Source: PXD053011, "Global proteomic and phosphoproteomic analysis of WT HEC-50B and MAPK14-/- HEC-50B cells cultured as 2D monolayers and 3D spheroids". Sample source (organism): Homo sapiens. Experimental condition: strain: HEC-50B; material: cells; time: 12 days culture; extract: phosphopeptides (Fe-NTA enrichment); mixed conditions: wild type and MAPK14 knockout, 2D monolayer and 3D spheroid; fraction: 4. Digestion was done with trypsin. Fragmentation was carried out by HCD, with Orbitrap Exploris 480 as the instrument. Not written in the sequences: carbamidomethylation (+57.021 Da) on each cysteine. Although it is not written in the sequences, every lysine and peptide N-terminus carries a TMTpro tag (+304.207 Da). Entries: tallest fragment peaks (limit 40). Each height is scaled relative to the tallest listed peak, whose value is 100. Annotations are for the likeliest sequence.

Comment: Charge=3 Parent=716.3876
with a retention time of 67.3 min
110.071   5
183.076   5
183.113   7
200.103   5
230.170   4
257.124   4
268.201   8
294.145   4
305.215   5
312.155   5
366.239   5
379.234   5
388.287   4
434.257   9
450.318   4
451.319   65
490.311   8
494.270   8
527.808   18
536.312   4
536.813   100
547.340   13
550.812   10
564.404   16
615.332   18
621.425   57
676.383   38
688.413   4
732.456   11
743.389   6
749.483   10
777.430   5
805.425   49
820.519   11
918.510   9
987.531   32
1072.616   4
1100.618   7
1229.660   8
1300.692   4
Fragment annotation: 451.319 -> y1 +K | 564.404 -> y2 +I | 621.425 -> y3 +G | 749.483 -> y4 +Q | 820.519 -> y5 +A | 615.332 -> y8^2 +S(+79.97)LE | 434.257 -> b1 +E | 547.340 -> b2 +L | 676.383 -> b3 +E | 805.425 -> b4 +E | 918.510 -> b5 +L | 732.456 -> y4-17 | 987.531 -> b6-98 | 1100.618 -> b7-98 | 1300.692 -> b9-98 | 777.430 -> a4 | 200.103 -> int(AQ) | 257.124 -> int(AQG) | 305.215 -> whole tag
Possible peptides: {"ELEELS(+79.97)LEAQGIK": "confident"}
Mass error: -0.5 ppm; Protein: Eukaryotic translation initiation factor 5B (EIF5B, O60841); Location: 61-73; Precursor neutral mass: 2146.141 Da